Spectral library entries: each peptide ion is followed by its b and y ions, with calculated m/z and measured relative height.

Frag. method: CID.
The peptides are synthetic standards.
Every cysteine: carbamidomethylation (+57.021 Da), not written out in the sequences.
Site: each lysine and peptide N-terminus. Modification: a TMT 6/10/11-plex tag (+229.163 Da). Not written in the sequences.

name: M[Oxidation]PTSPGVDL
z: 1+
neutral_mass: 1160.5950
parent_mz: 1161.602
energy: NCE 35
mzs: [1030.508,915.481,816.412,785.404,662.338,587.304,575.306,500.271,377.206]
intensities: [1000,250,30,480,390,60,50,100,90]
assignment: ["b8","b7","b6","y8","b4","y6","b3","y5","b1"]

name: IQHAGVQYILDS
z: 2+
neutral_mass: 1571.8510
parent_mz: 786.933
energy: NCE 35
mzs: [1126.621,963.557,835.499,736.430,734.411,679.409,676.898,620.356,608.372,563.814,482.282,471.313]
intensities: [43,87,87,22,739,43,283,696,43,696,239,1000]
assignment: ["b8","b7","b6","b5","b11(2+)","b4","b10(2+)","b9(2+)","b3","b8(2+)","b7(2+)","b2"]

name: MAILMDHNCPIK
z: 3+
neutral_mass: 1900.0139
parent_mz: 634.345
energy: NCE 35
mzs: [1112.572,1041.542,904.483,860.486,789.456,770.912,763.380,746.443,735.394,706.838,678.852,658.416,622.310,586.413,578.296,556.790,545.332,521.275,499.276,489.360,432.248,430.747,376.276,373.725,361.211]
intensities: [33,44,367,178,144,22,78,333,100,22,22,667,233,1000,611,67,78,300,200,111,89,22,256,22,22]
assignment: ["y7","b7","b6","y5","b5","y11(2+)","b11(2+)","y4","y10(2+)","b10(2+)","y9(2+)","b4","y8(2+)","y3","b8(2+)","y7(2+)","b3","b7(2+)","y6(2+)","y2","b2","y5(2+)","y1","y4(2+)","b1"]